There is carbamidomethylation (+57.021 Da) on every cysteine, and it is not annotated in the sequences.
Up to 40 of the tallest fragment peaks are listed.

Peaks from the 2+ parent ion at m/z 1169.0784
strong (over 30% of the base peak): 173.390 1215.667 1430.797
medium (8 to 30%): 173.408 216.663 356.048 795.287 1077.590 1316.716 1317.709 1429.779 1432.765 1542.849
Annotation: 1215.667 -> y12; 1316.716 -> y13 +T; 1429.779 -> y14 +L; 1542.849 -> y15 +I; 795.287 -> b7; 1317.709 -> y13 iso1
Best candidate: AMM[Oxidation]QDMAILTGGQVISEEVGLK
Match confidence: 20%
Competing matches: AMMQDM[Oxidation]AILTGGQVISEEVGLK, 20%; AM[Oxidation]MQDMAILTGGQVISEEVGLK, 15%
Observed mass: 2336.142 Da

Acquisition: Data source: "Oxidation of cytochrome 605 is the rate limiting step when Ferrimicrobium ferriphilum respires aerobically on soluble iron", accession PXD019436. Sample: Ferrimicrobium acidiphilum DSM 19497. The sample: run type: fraction series; strain: DSM 19497; material: cells; fraction: basic reverse phase fraction 11. Digestion protease: trypsin. Recorded with HCD fragmentation (instrument: Orbitrap Fusion).